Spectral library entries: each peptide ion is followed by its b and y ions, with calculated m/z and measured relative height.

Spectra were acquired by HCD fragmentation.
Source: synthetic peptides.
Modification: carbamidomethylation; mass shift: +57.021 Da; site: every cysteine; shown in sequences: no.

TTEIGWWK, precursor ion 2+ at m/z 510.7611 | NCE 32
[
(147.113 28.05) y1
(203.103 57.32) b2
(332.145 14.64) b3
(333.192 100.00) y2
(445.229 2.44) b4
(502.251 6.10) b5
(519.271 15.86) y3
(576.293 78.03) y4
(689.377 50.00) y5
(818.420 62.21) y6
(919.467 10.97) y7
]

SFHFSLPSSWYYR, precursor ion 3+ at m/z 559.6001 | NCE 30
[
(175.119 14.00) y1
(235.108 4.00) b2
(251.126 3.00) y3²⁺
(338.182 31.01) y2
(344.166 6.00) y4²⁺
(360.179 2.00) b6²⁺
(372.167 35.01) b3
(408.706 7.00) b7²⁺
(479.725 43.99) y7²⁺
(501.246 100.00) y3
(519.235 21.00) b4
(606.267 38.99) b5
(687.325 72.02) y4
(719.351 54.98) b6
(774.357 66.99) y5
(861.389 64.99) y6
(903.436 5.00) b8
(958.442 25.00) y7
(990.468 4.00) b9
]

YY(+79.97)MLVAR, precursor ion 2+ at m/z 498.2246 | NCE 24
[
(175.119 17.00) y1
(246.156 35.01) y2
(345.224 36.01) y3
(407.100 68.99) b2
(458.309 31.01) y4
(538.141 33.01) b3
(589.349 100.00) y5
(651.225 18.99) b4
(750.293 4.00) b5
(832.379 52.00) y6
]

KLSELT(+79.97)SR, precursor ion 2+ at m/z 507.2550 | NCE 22
[
(242.186 2.00) b2
(262.151 5.00) y2
(458.261 100.00) b4
(772.324 5.00) y6
(885.408 4.00) y7
]

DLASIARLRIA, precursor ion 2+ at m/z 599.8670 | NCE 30
[
(203.139 3.00) y2
(229.118 17.00) b2
(300.155 7.00) b3
(359.240 2.00) y3
(387.187 4.00) b4
(406.777 2.00) y7²⁺
(450.293 2.00) y8²⁺
(472.324 3.00) y4
(485.811 4.00) y9²⁺
(498.801 24.00) b9²⁺
(542.353 100.00) y10²⁺
(555.343 8.00) b10²⁺
(727.410 2.00) b7
(840.494 1.00) b8
]

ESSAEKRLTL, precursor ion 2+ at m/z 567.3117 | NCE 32
[
(132.102 22.00) y1
(217.082 18.01) b2
(233.150 29.00) y2
(304.114 10.00) b3
(380.240 12.00) y6²⁺
(415.758 20.00) y7²⁺
(459.274 100.00) y8²⁺
(501.764 77.00) b9²⁺
(502.335 26.00) y4
(502.790 89.01) y9²⁺
(630.430 85.99) y5
(759.472 66.99) y6
(788.390 11.00) b7
(830.509 54.00) y7
(917.541 72.02) y8
]

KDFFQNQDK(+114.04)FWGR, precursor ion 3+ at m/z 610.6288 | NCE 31
[
(175.119 9.00) y1
(232.140 45.00) y2
(244.129 12.00) b2
(283.148 3.00) y4²⁺
(333.666 2.00) b5²⁺
(390.687 4.00) b6²⁺
(391.198 17.00) b3
(404.217 10.00) y5²⁺
(418.220 66.99) y3
(454.717 2.00) b7²⁺
(461.730 4.00) y6²⁺
(525.759 4.00) y7²⁺
(538.266 18.01) b4
(565.288 100.00) y4
(582.781 7.00) y8²⁺
(633.299 5.00) b9²⁺
(646.810 4.00) y9²⁺
(666.325 15.00) b5
(720.344 6.00) y10²⁺
(780.367 11.00) b6
(793.879 3.00) y11²⁺
(799.873 2.00) b11²⁺
(807.426 26.00) y5
(851.392 5.00) y12²⁺
(908.426 5.00) b7
(922.453 33.01) y6
(1023.453 11.00) b8
(1050.512 7.00) y7
(1164.554 9.00) y8
(1292.613 2.00) y9
]